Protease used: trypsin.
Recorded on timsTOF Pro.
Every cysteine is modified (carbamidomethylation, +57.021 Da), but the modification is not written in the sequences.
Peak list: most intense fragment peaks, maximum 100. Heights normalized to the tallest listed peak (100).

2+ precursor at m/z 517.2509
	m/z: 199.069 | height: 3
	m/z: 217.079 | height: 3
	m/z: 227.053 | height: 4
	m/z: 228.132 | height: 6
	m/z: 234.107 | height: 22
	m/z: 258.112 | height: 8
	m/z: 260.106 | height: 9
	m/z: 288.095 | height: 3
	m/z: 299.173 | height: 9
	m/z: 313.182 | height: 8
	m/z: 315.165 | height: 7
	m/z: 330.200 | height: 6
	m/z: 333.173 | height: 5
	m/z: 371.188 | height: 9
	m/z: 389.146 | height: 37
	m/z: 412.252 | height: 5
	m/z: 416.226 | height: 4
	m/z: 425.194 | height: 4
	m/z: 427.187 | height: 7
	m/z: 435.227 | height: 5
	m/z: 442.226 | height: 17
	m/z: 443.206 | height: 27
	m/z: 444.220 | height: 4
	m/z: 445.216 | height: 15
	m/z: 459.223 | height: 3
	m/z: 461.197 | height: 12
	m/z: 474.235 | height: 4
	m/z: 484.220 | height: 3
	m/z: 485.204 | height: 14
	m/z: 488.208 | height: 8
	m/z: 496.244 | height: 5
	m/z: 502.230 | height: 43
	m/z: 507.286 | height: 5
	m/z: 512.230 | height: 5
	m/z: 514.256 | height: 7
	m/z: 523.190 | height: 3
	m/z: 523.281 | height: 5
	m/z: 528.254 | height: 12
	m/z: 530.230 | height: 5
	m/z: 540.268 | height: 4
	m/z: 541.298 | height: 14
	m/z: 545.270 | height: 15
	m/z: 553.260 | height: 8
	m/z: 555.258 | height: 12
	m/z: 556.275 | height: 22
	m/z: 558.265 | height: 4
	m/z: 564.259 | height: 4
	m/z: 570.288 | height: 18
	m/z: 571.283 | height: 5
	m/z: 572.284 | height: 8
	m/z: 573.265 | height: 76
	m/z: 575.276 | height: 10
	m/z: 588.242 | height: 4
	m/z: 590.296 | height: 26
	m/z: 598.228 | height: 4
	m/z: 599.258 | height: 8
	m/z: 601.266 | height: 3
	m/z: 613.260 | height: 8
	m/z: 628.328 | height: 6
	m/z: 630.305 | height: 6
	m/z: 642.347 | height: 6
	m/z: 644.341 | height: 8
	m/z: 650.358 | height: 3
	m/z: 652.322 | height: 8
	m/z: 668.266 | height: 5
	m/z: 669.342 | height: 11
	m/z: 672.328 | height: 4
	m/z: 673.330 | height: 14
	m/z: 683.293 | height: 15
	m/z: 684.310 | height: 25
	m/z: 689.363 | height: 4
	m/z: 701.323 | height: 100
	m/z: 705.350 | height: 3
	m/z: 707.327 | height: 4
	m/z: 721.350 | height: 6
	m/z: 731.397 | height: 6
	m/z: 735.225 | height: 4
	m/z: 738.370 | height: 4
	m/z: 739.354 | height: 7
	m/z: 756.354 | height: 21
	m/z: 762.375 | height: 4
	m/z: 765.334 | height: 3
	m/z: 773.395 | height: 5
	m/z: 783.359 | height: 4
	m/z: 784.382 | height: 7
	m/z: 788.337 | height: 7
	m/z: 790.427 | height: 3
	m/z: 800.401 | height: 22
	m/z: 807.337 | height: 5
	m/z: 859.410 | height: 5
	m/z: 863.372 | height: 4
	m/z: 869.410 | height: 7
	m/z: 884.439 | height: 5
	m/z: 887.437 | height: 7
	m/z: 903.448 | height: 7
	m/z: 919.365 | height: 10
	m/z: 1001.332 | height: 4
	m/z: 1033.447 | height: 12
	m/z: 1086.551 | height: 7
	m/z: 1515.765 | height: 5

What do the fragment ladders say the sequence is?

The neutral mass calculated from the precursor m/z 517.2509 and charge 2+ is 1032.487 Da.

Beginning at a proton (1.007), read the b ions from the N-terminus:
b2 260.106: +259.099 = tentatively C(+57.02) + V, or M + Q, order unknown
b3 389.146: +129.040 = E
b4 502.230: +113.084 = L/I
b5 573.265: +71.035 = A
b6 701.323: +128.058 = Q
b7 800.401: +99.078 = V
b8 887.437: +87.036 = S
Remainder from the last b ion to MH+ minus water: 128.05 = Q

What the steps support is [259.099 Da]ELAQVSQ; they leave the rest open. I and L are not distinguished.

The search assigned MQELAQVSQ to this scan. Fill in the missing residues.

259.099 Da is MQ, whose residues add up to 259.099.
Peptide mass: 1032.491 Da (calculated).

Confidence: high, 99%
Fragment ions: y2-NH3 at 217.079; int(QV) at 228.132; y2 at 234.107; b2 at 260.106; y3-H2O at 315.165; y3 at 333.173; int(QEL) at 371.188; b3 at 389.146; int(LAQV) at 412.252; int(QELA) at 442.226; a4 at 474.235; b4-H2O at 484.220; b4-NH3 at 485.204; b4 at 502.230; y5-H2O at 514.256; a5 at 545.270; b5-H2O at 555.258; b5 at 573.265; y6-NH3 at 628.328; a6 at 673.330; b6-NH3 at 684.310; b6 at 701.323; b7-NH3 at 783.359; b7 at 800.401; b8-H2O at 869.410; y8-H2O at 884.439; b8 at 887.437